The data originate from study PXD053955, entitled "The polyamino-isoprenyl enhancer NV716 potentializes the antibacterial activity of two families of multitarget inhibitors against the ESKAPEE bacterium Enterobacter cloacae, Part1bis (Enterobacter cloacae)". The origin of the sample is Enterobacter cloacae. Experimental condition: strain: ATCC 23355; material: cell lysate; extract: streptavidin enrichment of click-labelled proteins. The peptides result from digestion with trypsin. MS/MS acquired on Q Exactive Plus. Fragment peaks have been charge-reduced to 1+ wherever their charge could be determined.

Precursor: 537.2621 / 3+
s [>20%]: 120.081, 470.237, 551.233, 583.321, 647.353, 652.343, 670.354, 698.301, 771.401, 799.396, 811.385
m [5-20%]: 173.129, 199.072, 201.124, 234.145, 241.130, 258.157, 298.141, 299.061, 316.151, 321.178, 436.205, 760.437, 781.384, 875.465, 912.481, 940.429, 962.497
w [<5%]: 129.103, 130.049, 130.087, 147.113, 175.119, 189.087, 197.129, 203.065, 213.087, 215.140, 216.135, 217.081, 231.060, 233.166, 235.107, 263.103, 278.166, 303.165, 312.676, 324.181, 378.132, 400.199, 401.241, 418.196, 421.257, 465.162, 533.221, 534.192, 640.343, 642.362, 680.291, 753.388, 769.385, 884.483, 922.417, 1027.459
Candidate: TRPDLSEIFDDSSK (confidence 0.99)
Mods: none | Formula: C68H108N18O27 | Theoretical neutral mass: 1608.7631 Da | Mass error: +0.8 ppm | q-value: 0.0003 | Observed mass: 1608.764 Da
Identified fragments:
m/z 120.081: imm F
m/z 129.103: y1-H2O+
m/z 130.087: y1-NH3+
m/z 147.113: y1+
m/z 173.129: int(LS-CO)
m/z 189.087: int(SE-CO)
m/z 199.072: int(SE-H2O)
m/z 201.124: int(LS)
m/z 203.065: int(DS)
m/z 213.087: int(PD)
m/z 216.135: y2-H2O+
m/z 217.081: int(SE)
m/z 231.060: int(DD)
m/z 234.145: y2+
m/z 235.107: int(FD-CO)
m/z 241.130: b2-NH3+
m/z 258.157: b2+
m/z 263.103: int(FD)
m/z 298.141: int(DLS-H2O)
m/z 303.165: y3-H2O+
m/z 316.151: int(DLS)
m/z 321.178: y3+
m/z 378.132: int(FDD)
m/z 400.199: b7++
m/z 418.196: y4-H2O+
m/z 436.205: y4+
m/z 465.162: int(FDDS)
m/z 470.237: b4+
m/z 533.221: y5-H2O+
m/z 551.233: y5+
m/z 583.321: b5+
m/z 642.362: a6+
m/z 652.343: b6-H2O+
m/z 670.354: b6+
m/z 680.291: y6-H2O+
m/z 698.301: y6+
m/z 771.401: a7+
m/z 781.384: b7-H2O+
m/z 799.396: b7+
m/z 811.385: y7+
m/z 884.483: a8+
m/z 912.481: b8+
m/z 922.417: y8-H2O+
m/z 940.429: y8+
m/z 1027.459: y9+